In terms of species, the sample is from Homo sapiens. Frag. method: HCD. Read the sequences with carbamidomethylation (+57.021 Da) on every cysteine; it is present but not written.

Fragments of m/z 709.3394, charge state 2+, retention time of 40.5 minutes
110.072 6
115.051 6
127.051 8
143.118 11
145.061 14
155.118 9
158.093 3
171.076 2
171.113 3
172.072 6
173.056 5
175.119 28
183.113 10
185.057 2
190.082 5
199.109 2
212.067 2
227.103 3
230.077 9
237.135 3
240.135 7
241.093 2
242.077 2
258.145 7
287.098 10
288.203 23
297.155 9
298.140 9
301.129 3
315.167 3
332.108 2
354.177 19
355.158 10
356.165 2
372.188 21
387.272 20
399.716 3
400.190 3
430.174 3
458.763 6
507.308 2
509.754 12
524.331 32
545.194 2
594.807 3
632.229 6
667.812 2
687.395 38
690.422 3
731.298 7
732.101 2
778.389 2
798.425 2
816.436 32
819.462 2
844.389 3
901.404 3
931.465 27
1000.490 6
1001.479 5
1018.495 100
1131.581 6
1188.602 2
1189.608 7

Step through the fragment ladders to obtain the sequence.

Neutral precursor mass: 1416.664 Da, from m/z 709.3394 at charge 2+.

The y ladder begins at 19.018 (water plus a proton) and is read from the C-terminus:
y1 175.119: +156.101 = R
y2 288.203: +113.084 = L/I
y3 387.272: +99.069 = V
y4 524.331: +137.059 = H
y5 687.395: +163.064 = Y
y6 816.436: +129.041 = E
y7 931.465: +115.029 = D
y8 1018.495: +87.030 = S
y9 1131.581: +113.086 = L/I
y10 1188.602: +57.021 = G
Delta mass, final y ion to intact peptide (MH+): 229.07 = a gap that fits D + N (order open)

b ladder, starting at 1.007 for a proton, read from the N-terminus:
b? 115.051: +114.044 = possibly N, or G + G
b? 230.077: +115.026 = possibly D
b? 287.098: +57.021 = G

Putting the steps together: [gap 114.044][gap 115.026]GLSDEYHVLR. This is not a full sequence. L = Leu or Ile.

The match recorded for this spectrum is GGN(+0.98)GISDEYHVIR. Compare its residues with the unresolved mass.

114.044: GG, 114.043 by calculation
115.026: N(+0.98), 115.027 by calculation
Whole peptide: calculated 1416.663 Da, measured 1416.664.

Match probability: 99%
Ion assignments: H immonium (110.072), b2 (115.051), GI-28 internal (143.118), GN(+0.98)-28 internal (145.061), y1-17 (158.093), GI internal (171.113), GN(+0.98) internal (173.056), y1 (175.119), b3-18 (212.067), b3 (230.077), HV internal (237.135), GIS-18 internal (240.135), GIS internal (258.145), b4 (287.098), y2 (288.203), YH internal (301.129), SDE internal (332.108), y3 (387.272), y6-18^2 (399.716), EYH internal (430.174), y4-17 (507.308), y8^2 (509.754), y4 (524.331), y10^2 (594.807), y5 (687.395), y6-18 (798.425), y6 (816.436), y7 (931.465), y8-18 (1000.490), y8-17 (1001.479), y8 (1018.495), y9 (1131.581), y10 (1188.602)